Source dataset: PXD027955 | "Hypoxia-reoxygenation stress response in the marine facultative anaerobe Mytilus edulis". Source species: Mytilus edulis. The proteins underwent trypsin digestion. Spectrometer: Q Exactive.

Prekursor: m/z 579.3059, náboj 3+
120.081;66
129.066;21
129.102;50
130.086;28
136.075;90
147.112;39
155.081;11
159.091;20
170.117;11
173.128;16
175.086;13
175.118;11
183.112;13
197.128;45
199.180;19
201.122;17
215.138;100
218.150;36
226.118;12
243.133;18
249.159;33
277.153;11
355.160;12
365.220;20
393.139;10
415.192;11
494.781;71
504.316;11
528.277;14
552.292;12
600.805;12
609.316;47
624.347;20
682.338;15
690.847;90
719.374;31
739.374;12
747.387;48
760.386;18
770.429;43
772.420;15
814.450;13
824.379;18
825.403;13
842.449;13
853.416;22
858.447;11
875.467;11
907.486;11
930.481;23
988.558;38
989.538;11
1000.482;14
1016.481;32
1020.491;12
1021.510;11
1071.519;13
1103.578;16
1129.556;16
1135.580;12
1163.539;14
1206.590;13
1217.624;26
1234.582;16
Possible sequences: {"EIIYNDIRPQEFAK": 0.99}
PTMs: none
Calculated monoisotopic mass: 1734.8941 Da
Error: +1.0 ppm
Backbone bonds with an ion: 10 of 13
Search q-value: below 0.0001
Protein match: Glyoxylate reductase/hydroxypyruvate reductase (MEDL_9435, A0A8S3QIS5)
Taxon: Mytilus edulis
Measured neutral mass: 1734.896 Da
Residues whose order the peaks leave open: E1-I2, P9-E11
Peak identities:
- y1, 147.112
- y2, 218.150
- y3, 365.220
- y3++, 183.112
- y6, 719.374
- y7, 875.467
- y8, 988.558
- y8++, 494.781
- y9, 1103.578
- y9++, 552.292
- y10, 1217.624
- y10++, 609.316
- y11++, 690.847
- y12++, 747.387
- b2, 243.133
- y1-H2O, 129.102
- y1-NH3, 130.086
- y2-NH3, 201.122
- y7-NH3, 858.447
- y10-NH3++, 600.805
- y11-NH3++, 682.338
- a2, 215.138
- int(PQ), 226.118
- int(IY-CO), 249.159
- int(IY), 277.153
- int(PQE), 355.160
- int(YND), 393.139
- imm(F), 120.081
- imm(Y), 136.075